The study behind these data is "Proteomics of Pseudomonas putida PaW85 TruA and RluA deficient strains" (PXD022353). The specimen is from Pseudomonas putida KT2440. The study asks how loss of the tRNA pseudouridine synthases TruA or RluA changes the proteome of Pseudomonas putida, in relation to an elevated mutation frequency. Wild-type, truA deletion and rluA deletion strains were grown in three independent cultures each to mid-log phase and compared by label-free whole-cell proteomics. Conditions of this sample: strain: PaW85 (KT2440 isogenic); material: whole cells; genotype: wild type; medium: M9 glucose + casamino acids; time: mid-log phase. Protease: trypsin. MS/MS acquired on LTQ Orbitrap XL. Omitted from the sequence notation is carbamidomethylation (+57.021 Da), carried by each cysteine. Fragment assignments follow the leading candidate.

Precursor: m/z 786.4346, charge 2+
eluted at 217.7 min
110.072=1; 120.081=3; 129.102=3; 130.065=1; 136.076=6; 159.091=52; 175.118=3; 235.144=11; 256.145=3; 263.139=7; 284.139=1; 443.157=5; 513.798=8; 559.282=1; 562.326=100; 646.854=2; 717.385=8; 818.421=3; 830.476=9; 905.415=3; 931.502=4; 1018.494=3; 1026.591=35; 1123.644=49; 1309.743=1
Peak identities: 175.12 y1, 717.39 y6, 830.48 y7, 1026.59 y9, 513.80 y9^2, 1123.64 y10, 562.33 y10^2, 263.14 b2, 646.85 y11-NH3^2, 235.14 a2, 256.15 int. WP-CO, 284.14 int. WP, 136.08 imm. Y, 159.09 imm. W
Putative IDs:
1. YVWPPVITALQER, 0.99
Elemental formula: C75H114N18O19; Calculated monoisotopic mass: 1570.8508 Da; Share of listed intensity explained: 91%; Source protein: ATP synthase subunit b (atpF, Q88BX0); Location: 24-36; Neutral mass: 1570.855 Da